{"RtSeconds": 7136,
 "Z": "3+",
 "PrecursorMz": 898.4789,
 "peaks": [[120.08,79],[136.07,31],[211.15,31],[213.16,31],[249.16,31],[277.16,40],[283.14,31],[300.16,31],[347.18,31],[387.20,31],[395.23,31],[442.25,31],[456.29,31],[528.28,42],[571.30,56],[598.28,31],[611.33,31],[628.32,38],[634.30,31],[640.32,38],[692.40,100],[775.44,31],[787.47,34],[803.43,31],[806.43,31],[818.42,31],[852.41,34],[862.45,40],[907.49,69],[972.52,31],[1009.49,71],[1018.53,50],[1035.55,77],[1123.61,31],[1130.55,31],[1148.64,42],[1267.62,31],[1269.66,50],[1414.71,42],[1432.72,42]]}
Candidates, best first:
#1 EKLEAYQFLFYLLQTNPTYLAK | 90%
Elemental formula: C130H193N27O35; Matched intensity: 48%; Bonds covered: 9 of 21; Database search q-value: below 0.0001; Neutral mass: 2692.415 Da; Order not shown by the fragments: E1-Q7, L9-F10, P17-K22
Peak labels:
692.40  y6
120.08  immonium F
1035.55  y9
1009.49  b8
907.49  y8
571.30  internal FLFY
1018.53  y9-NH3
1269.66  b10
1148.64  y10
1414.71  b11-H2O
1432.72  b11
277.16  b5-H2O++
862.45  b7
806.43  y7

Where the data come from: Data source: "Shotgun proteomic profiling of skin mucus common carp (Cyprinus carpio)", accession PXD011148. Sample species: Cyprinus carpio. Recorded for this sample: material: skin mucus; treatment: Ichthyophthirius multifiliis exposure by cohabitation; time: 9 days post-exposure; group: exposed 9 days. The protease here was trypsin. Acquisition was done on TripleTOF 5600.